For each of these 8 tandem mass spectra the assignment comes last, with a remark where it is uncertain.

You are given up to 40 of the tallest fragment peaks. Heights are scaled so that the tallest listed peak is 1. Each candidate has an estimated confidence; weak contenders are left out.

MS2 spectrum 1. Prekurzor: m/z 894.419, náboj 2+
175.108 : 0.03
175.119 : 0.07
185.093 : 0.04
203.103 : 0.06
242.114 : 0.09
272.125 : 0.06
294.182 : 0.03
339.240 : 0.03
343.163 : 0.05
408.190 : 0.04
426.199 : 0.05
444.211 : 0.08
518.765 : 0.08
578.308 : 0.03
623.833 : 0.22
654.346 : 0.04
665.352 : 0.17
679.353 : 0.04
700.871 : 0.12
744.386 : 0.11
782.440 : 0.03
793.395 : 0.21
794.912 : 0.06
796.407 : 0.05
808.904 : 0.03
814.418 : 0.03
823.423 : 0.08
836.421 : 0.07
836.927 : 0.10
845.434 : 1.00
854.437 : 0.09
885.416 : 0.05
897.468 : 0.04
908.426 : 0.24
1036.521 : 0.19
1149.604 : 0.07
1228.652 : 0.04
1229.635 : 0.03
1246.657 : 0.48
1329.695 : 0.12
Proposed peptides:
  TTSAT(ph)PLKDNTQQFR	0.99
Fragment ions: 175.108 a2 | 175.119 y1 | 185.093 b2-H2O | 203.103 b2 | 272.125 b3-H2O | 339.240 internal-PLK | 343.163 b4-H2O | 444.211 b5-H3PO4 | 518.765 y8^2 | 578.308 y4 | 623.833 y10^2 | 654.346 b7-H3PO4 | 665.352 y11-H3PO4^2 | 679.353 y5 | 700.871 y12-H3PO4^2 | 744.386 y13-H3PO4^2 | 782.440 b8-H3PO4 | 793.395 y6 | 794.912 y14-H3PO4^2 | 845.434 precursor-H3PO4^2 | 885.416 precursor-H2O^2 | 897.468 b9-H3PO4 | 908.426 y7 | 1036.521 y8 | 1149.604 y9 | 1228.652 y10-H2O | 1229.635 y10-NH3 | 1246.657 y10 | 1329.695 y11-H3PO4

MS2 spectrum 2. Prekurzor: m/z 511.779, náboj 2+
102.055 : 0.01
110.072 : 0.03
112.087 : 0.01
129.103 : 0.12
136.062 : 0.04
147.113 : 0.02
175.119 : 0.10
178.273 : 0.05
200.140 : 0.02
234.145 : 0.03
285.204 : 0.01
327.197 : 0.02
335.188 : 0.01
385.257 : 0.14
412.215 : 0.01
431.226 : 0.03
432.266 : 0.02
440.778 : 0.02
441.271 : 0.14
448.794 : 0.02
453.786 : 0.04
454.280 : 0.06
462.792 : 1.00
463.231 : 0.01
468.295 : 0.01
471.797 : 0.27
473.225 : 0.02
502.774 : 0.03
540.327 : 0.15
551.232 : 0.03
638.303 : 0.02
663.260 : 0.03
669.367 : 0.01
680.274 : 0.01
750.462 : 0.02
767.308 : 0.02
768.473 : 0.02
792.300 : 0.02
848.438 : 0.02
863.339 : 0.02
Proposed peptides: no peptide assigned

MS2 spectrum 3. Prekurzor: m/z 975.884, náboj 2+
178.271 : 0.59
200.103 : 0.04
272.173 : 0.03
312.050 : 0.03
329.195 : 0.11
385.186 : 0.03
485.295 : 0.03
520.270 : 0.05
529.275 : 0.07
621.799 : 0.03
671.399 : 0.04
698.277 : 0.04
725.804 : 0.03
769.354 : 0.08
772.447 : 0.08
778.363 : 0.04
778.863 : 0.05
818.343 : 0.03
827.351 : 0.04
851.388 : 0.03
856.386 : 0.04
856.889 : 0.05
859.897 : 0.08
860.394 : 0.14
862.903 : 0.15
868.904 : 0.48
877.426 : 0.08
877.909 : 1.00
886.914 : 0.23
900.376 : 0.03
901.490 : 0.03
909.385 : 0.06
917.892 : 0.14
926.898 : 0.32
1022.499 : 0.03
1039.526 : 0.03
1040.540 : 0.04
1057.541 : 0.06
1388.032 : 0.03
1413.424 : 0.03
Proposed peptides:
  AQGQES(ph)DSS(ph)ETSVRGPR	0.55
  AQGQES(ph)DS(ph)SETSVRGPR	0.45
Too few site-determining ions to place the modification firmly.
Fragment ions (top candidate): 200.103 b2 | 272.173 y2 | 329.195 y3 | 385.186 b4 | 485.295 y4 | 529.275 y10-H3PO4^2 | 671.399 y6 | 698.277 b7-H3PO4 | 772.447 y7 | 827.351 y15-H3PO4^2 | 901.490 y8 | 926.898 precursor-H3PO4^2 | 1057.541 y10-H3PO4

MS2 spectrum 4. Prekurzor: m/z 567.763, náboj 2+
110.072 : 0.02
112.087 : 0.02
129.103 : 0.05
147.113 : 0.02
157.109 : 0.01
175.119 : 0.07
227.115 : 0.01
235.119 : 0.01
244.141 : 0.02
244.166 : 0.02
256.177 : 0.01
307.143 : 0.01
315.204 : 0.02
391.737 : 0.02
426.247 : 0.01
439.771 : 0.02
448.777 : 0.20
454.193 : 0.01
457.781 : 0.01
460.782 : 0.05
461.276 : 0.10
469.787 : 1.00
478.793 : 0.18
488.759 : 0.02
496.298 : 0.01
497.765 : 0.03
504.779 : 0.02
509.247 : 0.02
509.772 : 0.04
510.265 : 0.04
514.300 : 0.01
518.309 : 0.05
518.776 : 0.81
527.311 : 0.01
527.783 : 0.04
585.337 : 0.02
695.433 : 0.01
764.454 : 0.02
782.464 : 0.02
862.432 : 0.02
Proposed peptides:
  RSLS(ph)IRS(ph)R	0.60
  RS(ph)LSIRS(ph)R	0.35
Too few site-determining ions to place the modification firmly.
Fragment ions (top candidate): 112.087 imm(R-NH3) | 157.109 y1-H2O | 175.119 y1 | 227.115 b2-NH3 | 244.141 b2 | 426.247 b4-H3PO4 | 518.776 precursor-H3PO4^2 | 695.433 b6-H3PO4 | 862.432 b7-H3PO4

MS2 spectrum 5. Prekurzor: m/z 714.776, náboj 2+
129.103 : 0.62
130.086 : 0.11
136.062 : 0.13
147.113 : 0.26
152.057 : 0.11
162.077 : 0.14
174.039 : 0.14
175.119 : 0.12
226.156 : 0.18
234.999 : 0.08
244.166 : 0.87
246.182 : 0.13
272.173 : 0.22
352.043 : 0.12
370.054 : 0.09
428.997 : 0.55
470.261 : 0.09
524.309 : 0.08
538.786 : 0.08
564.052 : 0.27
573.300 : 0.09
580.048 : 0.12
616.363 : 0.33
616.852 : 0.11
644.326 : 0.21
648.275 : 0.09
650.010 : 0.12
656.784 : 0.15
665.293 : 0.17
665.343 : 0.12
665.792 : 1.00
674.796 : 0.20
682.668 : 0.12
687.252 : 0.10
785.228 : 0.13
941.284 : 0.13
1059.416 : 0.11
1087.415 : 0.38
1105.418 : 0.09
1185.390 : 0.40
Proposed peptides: none found

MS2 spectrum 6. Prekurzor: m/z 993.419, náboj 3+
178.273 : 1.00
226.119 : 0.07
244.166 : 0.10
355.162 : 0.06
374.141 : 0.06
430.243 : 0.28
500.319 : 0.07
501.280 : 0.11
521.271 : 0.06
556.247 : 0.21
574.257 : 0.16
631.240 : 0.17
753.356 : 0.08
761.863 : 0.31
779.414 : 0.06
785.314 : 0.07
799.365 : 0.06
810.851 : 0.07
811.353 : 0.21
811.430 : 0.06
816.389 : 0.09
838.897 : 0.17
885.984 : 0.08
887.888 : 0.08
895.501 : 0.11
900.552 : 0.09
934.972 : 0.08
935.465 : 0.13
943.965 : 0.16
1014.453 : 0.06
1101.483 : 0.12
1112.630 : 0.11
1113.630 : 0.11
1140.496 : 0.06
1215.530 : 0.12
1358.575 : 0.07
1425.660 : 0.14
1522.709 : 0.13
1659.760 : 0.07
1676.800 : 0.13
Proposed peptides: none found

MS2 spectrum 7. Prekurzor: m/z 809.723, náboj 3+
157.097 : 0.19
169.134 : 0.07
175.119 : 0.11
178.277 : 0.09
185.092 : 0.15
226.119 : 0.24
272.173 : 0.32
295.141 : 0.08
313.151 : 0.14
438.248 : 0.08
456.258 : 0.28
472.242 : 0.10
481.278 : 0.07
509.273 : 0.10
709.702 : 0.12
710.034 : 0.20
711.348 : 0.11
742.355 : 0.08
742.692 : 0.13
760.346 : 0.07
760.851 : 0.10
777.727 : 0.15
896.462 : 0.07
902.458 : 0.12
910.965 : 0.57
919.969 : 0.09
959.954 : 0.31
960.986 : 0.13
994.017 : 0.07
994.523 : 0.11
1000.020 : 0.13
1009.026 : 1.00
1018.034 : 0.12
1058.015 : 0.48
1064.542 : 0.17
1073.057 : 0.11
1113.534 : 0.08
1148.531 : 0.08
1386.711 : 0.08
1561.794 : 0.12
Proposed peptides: no reliable match

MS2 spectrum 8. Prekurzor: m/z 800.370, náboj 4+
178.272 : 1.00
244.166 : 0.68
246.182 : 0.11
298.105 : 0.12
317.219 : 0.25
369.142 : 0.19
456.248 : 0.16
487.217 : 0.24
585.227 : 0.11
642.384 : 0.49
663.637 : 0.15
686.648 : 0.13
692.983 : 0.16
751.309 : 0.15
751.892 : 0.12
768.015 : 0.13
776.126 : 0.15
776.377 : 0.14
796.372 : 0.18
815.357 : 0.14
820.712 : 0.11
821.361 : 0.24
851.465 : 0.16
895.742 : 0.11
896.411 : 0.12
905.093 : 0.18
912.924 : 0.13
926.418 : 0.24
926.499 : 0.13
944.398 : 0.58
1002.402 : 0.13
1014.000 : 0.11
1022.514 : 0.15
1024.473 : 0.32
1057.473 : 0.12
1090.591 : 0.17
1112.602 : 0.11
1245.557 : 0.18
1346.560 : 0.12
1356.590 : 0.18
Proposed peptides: no peptide assigned

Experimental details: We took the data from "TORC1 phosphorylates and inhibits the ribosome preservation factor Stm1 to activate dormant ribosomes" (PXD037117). The study covers Saccharomyces cerevisiae and Homo sapiens. The instrument used was Orbitrap Fusion Lumos.